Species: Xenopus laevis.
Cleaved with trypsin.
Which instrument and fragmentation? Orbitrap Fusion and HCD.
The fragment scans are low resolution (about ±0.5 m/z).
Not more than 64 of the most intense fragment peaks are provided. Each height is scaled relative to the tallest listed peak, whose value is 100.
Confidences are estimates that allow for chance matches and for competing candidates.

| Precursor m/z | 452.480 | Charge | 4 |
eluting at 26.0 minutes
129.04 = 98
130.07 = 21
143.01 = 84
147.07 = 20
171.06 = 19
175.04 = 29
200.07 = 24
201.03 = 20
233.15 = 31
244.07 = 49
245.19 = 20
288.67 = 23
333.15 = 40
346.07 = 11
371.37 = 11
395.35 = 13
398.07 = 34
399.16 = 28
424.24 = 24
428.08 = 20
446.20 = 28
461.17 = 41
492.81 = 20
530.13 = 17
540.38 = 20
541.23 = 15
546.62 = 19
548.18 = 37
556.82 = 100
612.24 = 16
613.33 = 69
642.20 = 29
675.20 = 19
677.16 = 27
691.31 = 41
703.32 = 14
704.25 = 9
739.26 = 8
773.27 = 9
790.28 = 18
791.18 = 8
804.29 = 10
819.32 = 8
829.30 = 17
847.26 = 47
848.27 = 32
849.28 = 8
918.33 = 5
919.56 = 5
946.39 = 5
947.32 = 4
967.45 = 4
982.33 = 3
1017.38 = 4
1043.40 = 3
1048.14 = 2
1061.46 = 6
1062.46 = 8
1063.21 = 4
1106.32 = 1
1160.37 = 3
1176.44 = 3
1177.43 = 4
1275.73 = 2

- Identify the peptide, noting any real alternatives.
  AVEERDFIGVDDKGTR (0.99)

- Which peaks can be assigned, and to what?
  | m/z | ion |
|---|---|
| 143.01 | a2 |
| 847.26 | y8 or b7 |
| 461.17 | y4 |
| 691.31 | y6 |
| 333.15 | y3 |
| 175.04 | y1 |
| 424.24 | y8(2+) or b7(2+) |
| 288.67 | y5(2+) |
| 171.06 | b2 |
| 790.28 | y7 |
| 829.30 | b7-18 or y8-18 |
| 612.24 | y11(2+) |
| 346.07 | y6(2+) |
| 773.27 | y7-17 |
| 791.18 | y7 13C |
| 1017.38 | b9 |

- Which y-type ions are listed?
  y1, y3, y4, y5, y6, y7 and y11.

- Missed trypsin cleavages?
  2, after R5 and K13.